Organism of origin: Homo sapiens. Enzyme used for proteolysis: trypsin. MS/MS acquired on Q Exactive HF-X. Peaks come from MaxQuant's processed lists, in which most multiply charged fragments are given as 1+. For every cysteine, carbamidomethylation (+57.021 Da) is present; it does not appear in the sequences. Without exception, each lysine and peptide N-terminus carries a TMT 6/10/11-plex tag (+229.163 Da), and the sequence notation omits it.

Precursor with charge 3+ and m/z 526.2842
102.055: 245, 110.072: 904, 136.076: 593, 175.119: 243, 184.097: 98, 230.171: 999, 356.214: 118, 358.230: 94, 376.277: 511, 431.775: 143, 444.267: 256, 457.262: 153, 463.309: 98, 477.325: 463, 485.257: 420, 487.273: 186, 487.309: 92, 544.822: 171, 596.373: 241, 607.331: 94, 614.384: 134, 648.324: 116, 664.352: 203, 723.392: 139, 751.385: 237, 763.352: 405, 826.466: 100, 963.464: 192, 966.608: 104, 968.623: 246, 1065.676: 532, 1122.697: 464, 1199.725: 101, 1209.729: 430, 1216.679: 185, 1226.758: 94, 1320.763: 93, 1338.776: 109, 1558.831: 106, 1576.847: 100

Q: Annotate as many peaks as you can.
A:
| m/z | ion |
|---|---|
| 376.277 | y1 |
| 477.325 | y2 |
| 614.384 | y3 |
| 826.466 | y5 |
| 444.267 | b2 |
| 607.331 | b3 |
| 664.352 | b4 |
| 751.385 | b5 |
| 963.464 | b7 |
| 596.373 | y3-H2O |
| 723.392 | a5 |
| 1576.847 | parent |
| 110.072 | Imm-H |
| 136.076 | Imm-Y |
| 230.171 | cleaved tag |

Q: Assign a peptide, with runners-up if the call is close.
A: VDYGSPDHTK - secure, 99%

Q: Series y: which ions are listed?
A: y1, y2, y3 and y5.